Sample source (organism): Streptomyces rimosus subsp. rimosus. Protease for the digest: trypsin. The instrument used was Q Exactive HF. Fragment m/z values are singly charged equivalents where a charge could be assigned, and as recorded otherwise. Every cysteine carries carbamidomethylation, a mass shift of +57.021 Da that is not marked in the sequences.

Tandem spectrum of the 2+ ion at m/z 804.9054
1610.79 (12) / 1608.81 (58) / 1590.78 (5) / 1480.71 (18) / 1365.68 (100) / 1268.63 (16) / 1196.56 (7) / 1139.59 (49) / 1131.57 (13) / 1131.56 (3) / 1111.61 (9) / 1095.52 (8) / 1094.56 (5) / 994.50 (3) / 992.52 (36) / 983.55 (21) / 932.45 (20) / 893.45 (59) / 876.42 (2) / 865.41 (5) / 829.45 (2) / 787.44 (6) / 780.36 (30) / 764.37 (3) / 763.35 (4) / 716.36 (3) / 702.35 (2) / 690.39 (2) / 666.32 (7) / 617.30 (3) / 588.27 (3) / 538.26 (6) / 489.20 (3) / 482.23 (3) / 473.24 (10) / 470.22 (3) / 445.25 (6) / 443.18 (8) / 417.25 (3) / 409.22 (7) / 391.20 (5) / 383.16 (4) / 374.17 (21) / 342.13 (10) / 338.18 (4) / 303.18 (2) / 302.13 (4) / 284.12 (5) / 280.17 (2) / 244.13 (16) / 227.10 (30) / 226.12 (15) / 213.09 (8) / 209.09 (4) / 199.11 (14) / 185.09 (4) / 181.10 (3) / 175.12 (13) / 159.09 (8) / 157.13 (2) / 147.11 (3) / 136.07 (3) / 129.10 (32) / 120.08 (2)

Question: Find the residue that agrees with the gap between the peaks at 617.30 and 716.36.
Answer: Taking the difference yields 99.06, in agreement with valine (V), residue mass 99.07.

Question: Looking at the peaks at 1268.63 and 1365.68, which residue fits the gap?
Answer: For a gap of 97.05, the match is proline (P), with residue mass 97.05.

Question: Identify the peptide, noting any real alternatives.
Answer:
#1 KDPEFVLNQEAYR [firm, 99%]

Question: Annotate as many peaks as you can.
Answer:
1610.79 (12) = ? / 1608.81 (58) = precursor / 1590.78 (5) = ? / 1480.71 (18) = y12 / 1365.68 (100) = y11 / 1268.63 (16) = y10 / 1196.56 (7) = ? / 1139.59 (49) = y9 / 1131.57 (13) = ? / 1131.56 (3) = ? / 1111.61 (9) = ? / 1095.52 (8) = ? / 1094.56 (5) = ? / 994.50 (3) = ? / 992.52 (36) = y8 / 983.55 (21) = ? / 932.45 (20) = ? / 893.45 (59) = y7 / 876.42 (2) = y7-NH3 / 865.41 (5) = ? / 829.45 (2) = b7 / 787.44 (6) = ? / 780.36 (30) = y6 / 764.37 (3) = ? / 763.35 (4) = ? / 716.36 (3) = b6 / 702.35 (2) = ? / 690.39 (2) = ? / 666.32 (7) = y5 / 617.30 (3) = b5 / 588.27 (3) = ? / 538.26 (6) = y4 / 489.20 (3) = DPEF internal / 482.23 (3) = ? / 473.24 (10) = PEFV internal / 470.22 (3) = b4 / 445.25 (6) = ? / 443.18 (8) = ? / 417.25 (3) = ? / 409.22 (7) = y3 / 391.20 (5) = ? / 383.16 (4) = ? / 374.17 (21) = PEF internal / 342.13 (10) = DPE internal / 338.18 (4) = y2 / 303.18 (2) = ? / 302.13 (4) = ? / 284.12 (5) = ? / 280.17 (2) = ? / 244.13 (16) = b2 / 227.10 (30) = b2-NH3 / 226.12 (15) = b2-H2O / 213.09 (8) = DP internal / 209.09 (4) = ? / 199.11 (14) = ? / 185.09 (4) = DP-CO internal / 181.10 (3) = ? / 175.12 (13) = y1 / 159.09 (8) = ? / 157.13 (2) = ? / 147.11 (3) = ? / 136.07 (3) = imm. Y / 129.10 (32) = ? / 120.08 (2) = imm. F

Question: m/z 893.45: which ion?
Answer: m/z 893.45 represents y7, namely the last 7 residues (LNQEAYR), charge 1+.

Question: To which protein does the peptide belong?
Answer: 3-isopropylmalate dehydratase small subunit (leuD2, A0ABY3YZF8), residues 48 to 60.

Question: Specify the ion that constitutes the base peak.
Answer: Peak at m/z 1365.68, assigned y11: the last 11 residues (PEFVLNQEAYR), charge 1+.